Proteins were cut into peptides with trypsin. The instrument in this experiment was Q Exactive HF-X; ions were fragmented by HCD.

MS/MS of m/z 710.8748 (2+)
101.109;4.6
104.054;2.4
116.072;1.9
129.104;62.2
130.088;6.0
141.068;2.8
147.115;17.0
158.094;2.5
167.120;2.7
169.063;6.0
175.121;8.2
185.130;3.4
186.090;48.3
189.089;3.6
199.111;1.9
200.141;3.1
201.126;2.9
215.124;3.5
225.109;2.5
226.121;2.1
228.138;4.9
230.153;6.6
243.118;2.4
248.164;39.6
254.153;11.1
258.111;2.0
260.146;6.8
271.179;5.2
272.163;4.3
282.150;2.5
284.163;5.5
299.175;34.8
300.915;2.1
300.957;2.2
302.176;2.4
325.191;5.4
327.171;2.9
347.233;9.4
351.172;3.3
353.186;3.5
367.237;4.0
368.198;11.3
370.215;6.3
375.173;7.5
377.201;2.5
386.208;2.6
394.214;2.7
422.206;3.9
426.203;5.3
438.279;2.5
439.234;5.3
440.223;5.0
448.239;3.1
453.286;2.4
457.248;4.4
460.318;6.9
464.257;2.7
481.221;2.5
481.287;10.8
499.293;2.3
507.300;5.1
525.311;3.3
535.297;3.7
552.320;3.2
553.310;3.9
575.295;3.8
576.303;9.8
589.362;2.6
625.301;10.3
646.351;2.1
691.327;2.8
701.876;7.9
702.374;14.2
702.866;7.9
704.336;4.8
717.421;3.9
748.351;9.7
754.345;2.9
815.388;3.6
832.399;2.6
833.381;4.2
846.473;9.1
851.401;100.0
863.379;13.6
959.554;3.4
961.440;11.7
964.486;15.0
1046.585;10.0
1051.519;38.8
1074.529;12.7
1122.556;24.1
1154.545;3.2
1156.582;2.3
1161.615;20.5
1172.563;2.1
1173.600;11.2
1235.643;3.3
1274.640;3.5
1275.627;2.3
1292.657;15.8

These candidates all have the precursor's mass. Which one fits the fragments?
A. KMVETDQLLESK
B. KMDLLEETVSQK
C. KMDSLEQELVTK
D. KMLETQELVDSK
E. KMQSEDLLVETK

C, peptide KMDSLEQELVTK. Counting the matched b and y ions gives 9 for A, 7 for B, 21 for C, 6 for D and 10 for E.

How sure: good
Explained peaks:
129.10,y1-H2O+
248.16,y2+
1161.62,y10+
147.12,y1+
1292.66,y11+
702.37,precursor-NH3++
1074.53,b9+
961.44,b8+
1173.60,b10+
1046.59,y9+
347.23,y3+
846.47,y7+
701.88,precursor-H2O++
375.17,b3+
460.32,y4+
260.15,b2+
230.15,y2-H2O+
130.09,y1-NH3+
704.34,b6+
101.11,a1+
717.42,y6+
575.30,b5+
1274.64,b11+
959.55,y8+
832.40,b7+
589.36,y5+
481.22,b8++
104.05,immonium M
243.12,b2-NH3+
1275.63,y11-NH3+
1156.58,b10-NH3+
Looks chimeric with: ANLASLPEGTYER, 2+, precursor 710.86. Ions: y1+ 175.12, b2+ 186.09, b3+ 299.18, b4+ 370.22, b5+ 457.25, y5+ 625.30, y6+ 754.35, y7+ 851.40, y8+ 964.49, y9+ 1051.52, y10+ 1122.56, y11+ 1235.64